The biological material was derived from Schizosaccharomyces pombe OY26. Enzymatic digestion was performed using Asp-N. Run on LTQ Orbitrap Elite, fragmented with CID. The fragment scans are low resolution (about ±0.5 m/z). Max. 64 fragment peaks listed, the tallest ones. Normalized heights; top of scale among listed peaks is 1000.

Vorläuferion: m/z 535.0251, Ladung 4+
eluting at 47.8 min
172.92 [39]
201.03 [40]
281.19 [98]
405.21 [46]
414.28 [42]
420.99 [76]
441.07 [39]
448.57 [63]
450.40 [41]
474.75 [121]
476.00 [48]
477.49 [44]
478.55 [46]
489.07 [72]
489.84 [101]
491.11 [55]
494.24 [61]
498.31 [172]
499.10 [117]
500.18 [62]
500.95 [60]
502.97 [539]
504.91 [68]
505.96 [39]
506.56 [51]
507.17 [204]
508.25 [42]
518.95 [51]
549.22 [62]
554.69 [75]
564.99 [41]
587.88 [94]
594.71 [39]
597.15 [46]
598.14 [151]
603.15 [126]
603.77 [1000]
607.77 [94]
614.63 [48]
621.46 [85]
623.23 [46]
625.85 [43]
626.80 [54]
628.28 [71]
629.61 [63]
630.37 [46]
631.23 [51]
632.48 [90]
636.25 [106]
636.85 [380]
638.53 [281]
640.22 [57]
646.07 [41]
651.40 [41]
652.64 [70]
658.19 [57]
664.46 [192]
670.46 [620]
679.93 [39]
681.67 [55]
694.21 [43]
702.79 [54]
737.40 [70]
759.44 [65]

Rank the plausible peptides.
[Acetyl]-STVYKLKTSERAPKNEDE
Chance of being right: 95%

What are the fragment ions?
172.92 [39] ?
201.03 [40] ?
281.19 [98] ?
405.21 [46] ?
414.28 [42] ?
420.99 [76] ?
441.07 [39] ?
448.57 [63] ?
450.40 [41] ?
474.75 [121] ?
476.00 [48] ?
477.49 [44] ?
478.55 [46] ?
489.07 [72] ?
489.84 [101] ?
491.11 [55] ?
494.24 [61] ?
498.31 [172] ?
499.10 [117] ?
500.18 [62] ?
500.95 [60] ?
502.97 [539] ?
504.91 [68] ?
505.96 [39] ?
506.56 [51] ?
507.17 [204] ?
508.25 [42] ?
518.95 [51] ?
549.22 [62] ?
554.69 [75] ?
564.99 [41] ?
587.88 [94] y10(2+)
594.71 [39] ?
597.15 [46] ?
598.14 [151] ?
603.15 [126] ?
603.77 [1000] y15(3+)
607.77 [94] ?
614.63 [48] ?
621.46 [85] b5
623.23 [46] ?
625.85 [43] ?
626.80 [54] ?
628.28 [71] ?
629.61 [63] ?
630.37 [46] ?
631.23 [51] ?
632.48 [90] ?
636.25 [106] ?
636.85 [380] ?
638.53 [281] y11(2+)
640.22 [57] ?
646.07 [41] ?
651.40 [41] ?
652.64 [70] ?
658.19 [57] ?
664.46 [192] ?
670.46 [620] y17(3+)
679.93 [39] ?
681.67 [55] ?
694.21 [43] ?
702.79 [54] ?
737.40 [70] ?
759.44 [65] ?

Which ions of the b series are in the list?
b5.